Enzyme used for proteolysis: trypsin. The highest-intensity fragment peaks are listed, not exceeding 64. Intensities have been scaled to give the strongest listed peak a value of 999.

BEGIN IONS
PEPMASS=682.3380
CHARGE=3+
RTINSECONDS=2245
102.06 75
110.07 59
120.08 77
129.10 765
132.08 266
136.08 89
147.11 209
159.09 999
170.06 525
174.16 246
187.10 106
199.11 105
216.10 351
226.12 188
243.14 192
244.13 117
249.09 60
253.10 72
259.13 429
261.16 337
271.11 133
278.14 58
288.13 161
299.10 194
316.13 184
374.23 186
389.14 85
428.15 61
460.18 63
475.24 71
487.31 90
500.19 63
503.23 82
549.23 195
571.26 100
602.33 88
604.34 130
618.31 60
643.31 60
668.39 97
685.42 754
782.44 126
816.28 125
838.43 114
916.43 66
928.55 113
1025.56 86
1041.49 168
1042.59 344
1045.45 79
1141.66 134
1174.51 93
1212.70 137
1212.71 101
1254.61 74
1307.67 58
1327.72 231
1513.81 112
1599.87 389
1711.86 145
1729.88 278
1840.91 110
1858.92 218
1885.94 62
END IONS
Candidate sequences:
* WEESWDAVNKDPTLLNK: 99%
Molecular formula: C92H137N23O30 | Theoretical neutral mass: 2043.9902 Da | Precursor error: +1.0 ppm | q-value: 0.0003 | Residues the ladder does not order: E3-S4, K10-D11, P12-L15, N16-K17
Ion assignments:
| m/z | ion |
|---|---|
| 261.16 | y2 |
| 685.42 | y6 |
| 928.55 | y8 |
| 1042.59 | y9 |
| 1141.66 | y10 |
| 1212.70 | y11 |
| 1327.72 | y12 |
| 1513.81 | y13 |
| 1729.88 | y15 |
| 1858.92 | y16 |
| 316.13 | b2 |
| 244.13 | y2-NH3 |
| 668.39 | y6-NH3 |
| 782.44 | y7-H2O |
| 1025.56 | y9-NH3 |
| 1711.86 | y15-H2O |
| 1840.91 | y16-H2O |
| 288.13 | a2 |
| 199.11 | internal PT |
| 389.14 | internal SWD |
| 460.18 | internal SWDA |
| 102.06 | E immonium |
| 159.09 | W immonium |